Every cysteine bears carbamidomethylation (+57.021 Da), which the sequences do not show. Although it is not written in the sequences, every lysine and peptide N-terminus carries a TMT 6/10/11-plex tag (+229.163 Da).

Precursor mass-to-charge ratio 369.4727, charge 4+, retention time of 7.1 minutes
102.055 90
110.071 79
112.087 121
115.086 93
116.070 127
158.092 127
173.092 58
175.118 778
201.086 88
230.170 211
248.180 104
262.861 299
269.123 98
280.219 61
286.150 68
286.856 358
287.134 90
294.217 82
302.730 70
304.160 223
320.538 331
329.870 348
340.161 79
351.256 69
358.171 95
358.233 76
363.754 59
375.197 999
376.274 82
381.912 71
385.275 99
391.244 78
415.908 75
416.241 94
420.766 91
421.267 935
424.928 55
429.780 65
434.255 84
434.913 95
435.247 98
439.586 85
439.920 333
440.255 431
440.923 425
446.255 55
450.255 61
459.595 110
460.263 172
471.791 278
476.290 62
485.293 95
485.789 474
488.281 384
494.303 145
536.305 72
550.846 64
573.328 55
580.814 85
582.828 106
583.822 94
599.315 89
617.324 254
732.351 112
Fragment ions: immonium E at 102.055, immonium R-NH3 at 112.087, y1-NH3 at 158.092, internal AE-CO at 173.092, y1 at 175.118, internal AE at 201.086, cleaved tag at 230.170, y2-H2O at 286.150, b3 3+ at 286.856, y2-NH3 at 287.134, b1 2+ at 294.217, y2 at 304.160, b4 3+ at 329.870, y3-NH3 at 358.171, b2-NH3 2+ at 363.754, y3 at 375.197, b6 3+ at 391.244, b3-NH3 2+ at 421.267, b3 2+ at 429.780, b7 3+ at 434.255, b4-H2O 2+ at 485.293, b4-NH3 2+ at 485.789, y4 at 488.281, b4 2+ at 494.303, b5 2+ at 550.846, y5-H2O at 599.315, y5 at 617.324, y6 at 732.351
Interpretation: KRDEIAER [near certain, 99%]
Mods: only the fixed ones
Elemental formula: C57[13C]8H113N17[15N]2O19
Calculated monoisotopic mass: 1473.8669 Da
Mass error: -3.5 ppm
Intensity explained: 58%
Taxon: Chaetomium thermophilum
Order not shown by the fragments: none

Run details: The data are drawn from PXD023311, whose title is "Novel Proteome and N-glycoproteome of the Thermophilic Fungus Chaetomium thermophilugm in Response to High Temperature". Species: Thermochaetoides thermophila. Experimental condition: strain: CGMCC 3.17990; material: mycelium; medium: CCM medium; time: 3 days growth; temperature: 30, 50 and 55 °C mixed in one TMT set; fraction: 14. Digestion of the proteins employed trypsin. Spectra were acquired by HCD fragmentation; the instrument was Q Exactive Plus.